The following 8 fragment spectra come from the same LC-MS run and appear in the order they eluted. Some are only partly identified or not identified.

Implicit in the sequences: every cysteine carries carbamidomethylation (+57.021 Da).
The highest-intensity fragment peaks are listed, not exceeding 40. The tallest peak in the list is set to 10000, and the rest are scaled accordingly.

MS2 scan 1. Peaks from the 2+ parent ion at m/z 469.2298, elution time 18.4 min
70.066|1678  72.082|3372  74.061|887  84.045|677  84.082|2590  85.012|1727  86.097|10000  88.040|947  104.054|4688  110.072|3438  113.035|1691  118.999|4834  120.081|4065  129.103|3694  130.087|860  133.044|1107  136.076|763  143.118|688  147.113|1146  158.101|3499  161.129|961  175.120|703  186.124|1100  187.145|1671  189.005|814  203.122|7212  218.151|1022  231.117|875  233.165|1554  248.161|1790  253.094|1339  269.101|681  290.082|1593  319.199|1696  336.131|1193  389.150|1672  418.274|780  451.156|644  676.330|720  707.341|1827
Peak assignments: none made
First choice: no confident match

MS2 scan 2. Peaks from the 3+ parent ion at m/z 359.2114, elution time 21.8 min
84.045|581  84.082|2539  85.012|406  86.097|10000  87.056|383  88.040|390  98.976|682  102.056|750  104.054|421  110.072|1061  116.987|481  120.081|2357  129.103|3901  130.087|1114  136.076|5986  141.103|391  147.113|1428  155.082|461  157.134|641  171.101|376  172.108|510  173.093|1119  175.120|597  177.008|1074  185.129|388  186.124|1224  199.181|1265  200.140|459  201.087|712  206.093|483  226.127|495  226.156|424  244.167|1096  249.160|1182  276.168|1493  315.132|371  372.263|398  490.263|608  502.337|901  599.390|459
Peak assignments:
y1 +K 147.113
y2 +P 244.167
y3 +K 372.263
y5 +NI 599.390
y1-18 129.103
y1-17 130.087
y2-18 226.156
a2 249.160
int IA-28 157.134
int AE-28 173.093
int IA 185.129
int AE 201.087
int AEN 315.132
Imm-E-18 84.045
Imm-K-17 84.082
Imm-L/I 86.097
Imm-N 87.056
Imm-E 102.056
Imm-Y 136.076
First choice: YIAENIKPK
Reliability: favoured

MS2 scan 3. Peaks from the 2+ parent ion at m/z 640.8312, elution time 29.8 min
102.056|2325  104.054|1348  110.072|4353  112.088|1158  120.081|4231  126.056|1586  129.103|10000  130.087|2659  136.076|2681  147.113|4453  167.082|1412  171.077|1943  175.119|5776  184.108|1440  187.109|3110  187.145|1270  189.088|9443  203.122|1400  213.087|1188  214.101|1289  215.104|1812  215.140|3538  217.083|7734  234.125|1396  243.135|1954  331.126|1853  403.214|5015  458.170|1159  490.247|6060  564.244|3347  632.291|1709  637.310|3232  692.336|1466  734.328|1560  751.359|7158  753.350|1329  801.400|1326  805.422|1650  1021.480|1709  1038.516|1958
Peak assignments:
y1 +K 147.113
y6 751.359
y9 +TSV 1038.516
b2 +LE 243.135
b7 801.400
y1-18 129.103
y1-17 130.087
y9-17 1021.480
a2 215.140
Imm-E 102.056
Imm-R-17 112.088
Imm-F 120.081
First choice: LETSVRDEGFK
Reliability: uncertain

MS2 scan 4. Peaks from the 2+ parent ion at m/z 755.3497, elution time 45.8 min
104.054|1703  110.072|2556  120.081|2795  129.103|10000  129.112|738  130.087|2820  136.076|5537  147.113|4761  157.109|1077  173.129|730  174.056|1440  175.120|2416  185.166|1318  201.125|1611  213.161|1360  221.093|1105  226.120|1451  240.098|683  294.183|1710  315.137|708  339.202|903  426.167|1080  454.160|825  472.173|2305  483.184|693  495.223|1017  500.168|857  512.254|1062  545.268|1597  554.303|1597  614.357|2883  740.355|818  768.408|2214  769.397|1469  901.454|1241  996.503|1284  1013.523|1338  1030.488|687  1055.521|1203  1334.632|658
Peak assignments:
y1 +K 147.113
y5 614.357
y8 +TGE 901.454
y9 +E 1030.488
b2 +YG 221.093
y1-18 129.103
y1-17 130.087
int PQL 339.202
Imm-M 104.054
Imm-Y 136.076
First choice: YGMQETGEPQLEK
Reliability: favoured

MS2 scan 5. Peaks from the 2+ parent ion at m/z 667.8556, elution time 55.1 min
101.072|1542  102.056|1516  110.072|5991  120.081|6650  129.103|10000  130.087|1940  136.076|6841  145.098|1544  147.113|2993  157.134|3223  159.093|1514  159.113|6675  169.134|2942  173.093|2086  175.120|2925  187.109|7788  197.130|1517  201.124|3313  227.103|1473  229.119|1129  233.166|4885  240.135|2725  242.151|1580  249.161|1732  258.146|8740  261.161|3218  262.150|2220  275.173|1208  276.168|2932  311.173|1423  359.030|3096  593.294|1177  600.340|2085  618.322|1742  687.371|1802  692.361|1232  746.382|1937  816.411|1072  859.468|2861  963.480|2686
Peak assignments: none made
First choice: no peptide assigned

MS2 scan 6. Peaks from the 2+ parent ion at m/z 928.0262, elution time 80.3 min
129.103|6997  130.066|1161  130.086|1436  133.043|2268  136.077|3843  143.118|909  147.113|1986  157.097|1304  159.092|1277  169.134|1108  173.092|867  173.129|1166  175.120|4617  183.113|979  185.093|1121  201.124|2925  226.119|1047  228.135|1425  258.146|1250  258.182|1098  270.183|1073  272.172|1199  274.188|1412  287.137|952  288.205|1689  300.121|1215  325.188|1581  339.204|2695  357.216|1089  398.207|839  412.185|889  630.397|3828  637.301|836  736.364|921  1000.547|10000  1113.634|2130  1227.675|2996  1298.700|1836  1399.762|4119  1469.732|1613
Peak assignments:
y1 +R 175.120
y2 +V 274.188
y6 630.397
y10 1000.547
y11 +I 1113.634
y12 +N 1227.675
y14 +TA 1399.762
b2 +GV 157.097
b3 +I 270.183
b4 +S 357.216
b4-18 339.204
a2 129.103
int TA 173.092
int IS-28 173.129
int IS-18 183.113
int PS 185.093
int IS 201.124
int NI 228.135
int TAN 287.137
int PSD 300.121
First choice: GVISVTANIAPSDTAALVR
Reliability: secure
Monoisotopic mass: 1854.0211 Da; Share of listed intensity explained: 65%; Protein match: 4-hydroxy-tetrahydrodipicolinate synthase (dapA, Q1PYF4); Organism: Kuenenia stuttgartiensis

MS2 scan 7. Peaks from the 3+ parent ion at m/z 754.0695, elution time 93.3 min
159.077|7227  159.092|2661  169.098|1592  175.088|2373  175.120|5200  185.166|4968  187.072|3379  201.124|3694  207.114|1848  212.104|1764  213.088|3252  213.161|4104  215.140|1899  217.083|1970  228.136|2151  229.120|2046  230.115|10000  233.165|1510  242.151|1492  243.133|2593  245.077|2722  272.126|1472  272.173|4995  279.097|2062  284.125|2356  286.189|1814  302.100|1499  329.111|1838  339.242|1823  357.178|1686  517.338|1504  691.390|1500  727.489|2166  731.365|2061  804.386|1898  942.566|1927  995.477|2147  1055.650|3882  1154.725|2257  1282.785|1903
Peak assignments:
y4 517.338
y8 942.566
y9 +L 1055.650
y10 +V 1154.725
y11 +Q 1282.785
b2 +DA 187.072
a2 159.077
int GVD 272.126
int DEG 302.100
int PIK 339.242
int DIQ 357.178
First choice: DAYDEGVDIQVLTNPIKIEK
Reliability: probable
Monoisotopic mass: 2259.1634 Da; Share of listed intensity explained: 26%; Protein match: Putative NAD(P) oxidoreductase, FAD-containing subunit (KsCSTR_46790, Q1PW50); Organism: Kuenenia stuttgartiensis

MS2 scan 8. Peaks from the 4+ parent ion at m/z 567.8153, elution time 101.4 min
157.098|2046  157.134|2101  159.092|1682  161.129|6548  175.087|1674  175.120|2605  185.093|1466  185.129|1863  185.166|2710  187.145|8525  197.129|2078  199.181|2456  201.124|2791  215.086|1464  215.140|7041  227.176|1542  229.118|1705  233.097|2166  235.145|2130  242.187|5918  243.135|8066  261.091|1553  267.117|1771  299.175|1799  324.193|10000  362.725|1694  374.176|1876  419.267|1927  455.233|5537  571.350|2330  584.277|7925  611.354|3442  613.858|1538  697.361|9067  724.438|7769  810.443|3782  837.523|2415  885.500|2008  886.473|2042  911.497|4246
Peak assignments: none made
First choice: no reliable match

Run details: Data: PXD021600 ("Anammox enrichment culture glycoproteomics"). The study's record names Candidatus Kuenenia stuttgartensis and Candidatus Brocadia sapporoensis. The study characterises the surface-layer protein glycosylation of anammox bacteria, mainly Ca. Kuenenia stuttgartiensis, using a new untargeted glycoproteomics approach that bins glycan masses from high-resolution shotgun proteomics data. Enrichment culture biomass and a gel-isolated putative surface-layer protein of Ca. Brocadia sapporoensis were analysed. Bead-beating lysis, TCA precipitation, reduction/alkylation, trypsin digestion, HLB desalting, optional ZIC glycopeptide enrichment or in-gel digestion; nanoLC C18 on Q Exactive Plus, DDA top10 (MS2 17K or 140K resolution). Sample details: material: enrichment culture biomass. Cleavage enzyme: trypsin. The fragmentation method was HCD.